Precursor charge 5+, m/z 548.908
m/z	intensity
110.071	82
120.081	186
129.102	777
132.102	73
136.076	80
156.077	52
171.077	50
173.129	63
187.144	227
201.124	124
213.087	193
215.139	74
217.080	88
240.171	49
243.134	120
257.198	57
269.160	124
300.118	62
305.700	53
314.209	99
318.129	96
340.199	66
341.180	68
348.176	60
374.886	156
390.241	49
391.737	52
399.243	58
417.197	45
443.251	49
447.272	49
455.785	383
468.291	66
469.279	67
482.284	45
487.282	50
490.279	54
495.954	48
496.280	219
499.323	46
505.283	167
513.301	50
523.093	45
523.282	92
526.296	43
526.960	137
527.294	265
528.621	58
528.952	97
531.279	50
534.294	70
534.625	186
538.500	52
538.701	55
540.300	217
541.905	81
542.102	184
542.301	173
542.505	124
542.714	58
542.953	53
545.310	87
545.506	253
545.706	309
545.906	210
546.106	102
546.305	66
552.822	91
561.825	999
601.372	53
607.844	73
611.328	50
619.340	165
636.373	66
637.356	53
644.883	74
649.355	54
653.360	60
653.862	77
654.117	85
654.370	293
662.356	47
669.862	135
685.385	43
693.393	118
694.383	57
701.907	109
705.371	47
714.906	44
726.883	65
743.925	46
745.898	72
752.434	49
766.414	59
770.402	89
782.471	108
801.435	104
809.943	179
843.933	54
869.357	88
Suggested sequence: KKLEKEGKIFSNTDPDKKWKAHL, 99%
Intensity explained: 63%
Bonds covered: 18 of 22
Organism: Homo sapiens
Fragment matches: Imm-H at 110.071 | Imm-F at 120.081 | b2++ at 129.102 | y1 at 132.102 | int. DP at 213.087 | int. LE-CO at 215.139 | int. TD at 217.080 | b2-NH3 at 240.171 | int. LE at 243.134 | b2 at 257.198 | y2 at 269.160 | b5-NH3++ at 305.700 | b5++ at 314.209 | y3 at 340.199 | int. PDK at 341.180 | y9+++ at 374.886 | y6++ at 391.737 | y7-NH3++ at 447.272 | y7++ at 455.785 | y4 at 468.291 | int. PDKK at 469.279 | b4 at 499.323 | y8++ at 513.301 | int. WKAH at 523.282 | b14+++ at 540.300 | precursor-H2O^5 at 545.310 | precursor-NH3^5 at 545.506 | precursor-NH3^5 M+1 at 545.706 | precursor-NH3^5 M+2 at 545.906 | precursor-NH3^5 M+3 at 546.106 | y9-H2O++ at 552.822 | y9++ at 561.825 | b10++ at 601.372 | y10++ at 619.340 | b11-NH3++ at 636.373 | b11++ at 644.883 | y5 at 654.370 | y17+++ at 662.356 | y11++ at 669.862 | b12-NH3++ at 693.393 | b12++ at 701.907 | y18+++ at 705.371 | y12++ at 726.883 | b13-NH3++ at 743.925 | b13++ at 752.434 | y13++ at 770.402 | y6 at 782.471 | b14-NH3++ at 801.435 | b14++ at 809.943 | y14++ at 843.933

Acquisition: The study covers Escherichia coli and Homo sapiens. Recorded for this sample: strain: A549; material: cells. Proteolytic digestion was not part of the sample preparation. Data were collected with HCD fragmentation on Orbitrap Exploris 480.